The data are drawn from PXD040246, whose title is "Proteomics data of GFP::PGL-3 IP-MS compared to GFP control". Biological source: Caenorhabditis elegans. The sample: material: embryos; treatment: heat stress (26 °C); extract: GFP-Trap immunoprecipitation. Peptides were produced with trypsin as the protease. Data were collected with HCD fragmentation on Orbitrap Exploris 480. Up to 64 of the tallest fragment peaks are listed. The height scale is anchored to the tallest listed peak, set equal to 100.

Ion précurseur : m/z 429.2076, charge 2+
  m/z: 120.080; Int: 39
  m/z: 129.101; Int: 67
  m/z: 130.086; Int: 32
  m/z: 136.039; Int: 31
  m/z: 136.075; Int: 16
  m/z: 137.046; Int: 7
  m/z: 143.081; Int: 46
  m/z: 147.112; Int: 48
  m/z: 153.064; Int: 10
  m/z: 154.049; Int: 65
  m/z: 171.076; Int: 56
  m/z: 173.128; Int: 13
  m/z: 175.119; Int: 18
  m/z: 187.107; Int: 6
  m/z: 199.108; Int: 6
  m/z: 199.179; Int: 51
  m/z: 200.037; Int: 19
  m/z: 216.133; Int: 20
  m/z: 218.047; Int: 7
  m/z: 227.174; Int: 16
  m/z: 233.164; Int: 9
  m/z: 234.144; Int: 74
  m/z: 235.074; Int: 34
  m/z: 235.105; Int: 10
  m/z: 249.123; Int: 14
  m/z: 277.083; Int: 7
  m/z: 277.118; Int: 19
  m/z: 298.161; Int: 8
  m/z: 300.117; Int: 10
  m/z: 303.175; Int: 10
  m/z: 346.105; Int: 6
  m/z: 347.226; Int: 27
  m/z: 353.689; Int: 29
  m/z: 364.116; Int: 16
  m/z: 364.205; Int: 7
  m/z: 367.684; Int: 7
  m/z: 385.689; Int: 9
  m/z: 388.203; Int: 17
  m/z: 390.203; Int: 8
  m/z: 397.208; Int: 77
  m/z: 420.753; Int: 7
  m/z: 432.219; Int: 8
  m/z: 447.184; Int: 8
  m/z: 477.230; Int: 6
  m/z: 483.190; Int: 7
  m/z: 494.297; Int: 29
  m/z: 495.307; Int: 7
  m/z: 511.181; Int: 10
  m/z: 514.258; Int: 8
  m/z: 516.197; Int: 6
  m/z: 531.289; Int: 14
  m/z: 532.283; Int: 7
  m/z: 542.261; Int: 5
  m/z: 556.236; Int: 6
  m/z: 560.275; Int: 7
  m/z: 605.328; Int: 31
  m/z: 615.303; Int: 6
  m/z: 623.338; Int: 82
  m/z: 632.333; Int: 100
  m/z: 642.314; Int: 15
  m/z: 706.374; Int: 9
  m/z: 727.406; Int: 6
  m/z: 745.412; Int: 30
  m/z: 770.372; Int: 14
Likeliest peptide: SM(+15.99)EFLSK
ID confidence: 99%
Close rivals: none found
PTMs: oxidation on M2; Chemical formula: C37H60N8O13S; Cleavages seen: 6 of 6; Protein match: 26S proteasome non-ATPase regulatory subunit 13 (rpn-9, Q22253); Taxon: Caenorhabditis elegans; Neutral mass: 856.401 Da
Annotated peaks:
120.080  imm(F)
129.101  y1-H2O+
130.086  y1-NH3+
147.112  y1+
171.076  b2-CH4SO+
216.133  y2-H2O+
234.144  y2+
235.074  b2+
300.117  b3-CH4SO+
346.105  b3-H2O+
347.226  y3+
353.689  y6-CH4SO++
364.116  b3+
385.689  y6++
390.203  EFL internal
397.208  precursor-CH4SO++
447.184  b4-CH4SO+
477.230  EFLS internal
483.190  a4+
494.297  y4+
511.181  b4+
605.328  y5-H2O+
623.338  y5+
706.374  y6-CH4SO+
770.372  y6+